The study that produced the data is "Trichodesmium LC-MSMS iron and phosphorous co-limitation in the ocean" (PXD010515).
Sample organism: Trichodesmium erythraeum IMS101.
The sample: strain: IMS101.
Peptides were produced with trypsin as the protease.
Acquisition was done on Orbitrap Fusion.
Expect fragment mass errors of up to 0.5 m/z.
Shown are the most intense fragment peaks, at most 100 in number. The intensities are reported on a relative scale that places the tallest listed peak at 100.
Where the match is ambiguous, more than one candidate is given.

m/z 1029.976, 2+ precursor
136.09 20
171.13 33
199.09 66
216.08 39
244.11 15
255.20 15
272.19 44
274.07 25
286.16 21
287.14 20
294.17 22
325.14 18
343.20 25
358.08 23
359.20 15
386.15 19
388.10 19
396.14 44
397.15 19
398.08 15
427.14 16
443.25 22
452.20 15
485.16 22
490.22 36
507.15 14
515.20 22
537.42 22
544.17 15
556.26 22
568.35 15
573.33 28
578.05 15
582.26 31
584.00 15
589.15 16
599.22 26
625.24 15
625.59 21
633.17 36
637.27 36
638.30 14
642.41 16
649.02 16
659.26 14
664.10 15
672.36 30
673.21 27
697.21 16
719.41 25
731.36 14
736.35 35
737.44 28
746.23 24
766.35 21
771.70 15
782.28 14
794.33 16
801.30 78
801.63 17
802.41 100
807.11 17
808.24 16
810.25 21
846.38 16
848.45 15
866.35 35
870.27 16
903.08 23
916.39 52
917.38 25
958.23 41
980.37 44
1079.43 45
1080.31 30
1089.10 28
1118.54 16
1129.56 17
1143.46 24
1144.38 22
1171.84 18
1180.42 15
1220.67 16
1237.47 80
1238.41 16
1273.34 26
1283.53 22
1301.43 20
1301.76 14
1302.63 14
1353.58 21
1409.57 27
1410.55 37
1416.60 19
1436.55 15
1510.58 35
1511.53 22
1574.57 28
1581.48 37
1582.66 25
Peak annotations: imm(Y) at 136.09; a2 at 171.13; b2 at 199.09; y2 at 272.19; b3 at 286.16; y3-H2O at 325.14; y3 at 343.20; a4 at 386.15; b4-H2O at 396.14; b5 at 485.16; y4 at 490.22; b6-H2O at 568.35; b7-H2O at 625.24; y5 at 637.27; y5 iso1 at 638.30; y6 at 736.35; b10 at 916.39; b10 iso1 at 917.38; y8 at 980.37; b11 at 1079.43; b11 iso1 at 1080.31; y9 at 1143.46; y11-H2O at 1283.53; y11 at 1301.43; y12 at 1416.60; y14 at 1574.57
Potential peptides:
1. VVSQATGDGTYN[Deamidated]EVFM[Oxidation]APR | 60%
2. other | 40%
Measured neutral mass: 2057.937 Da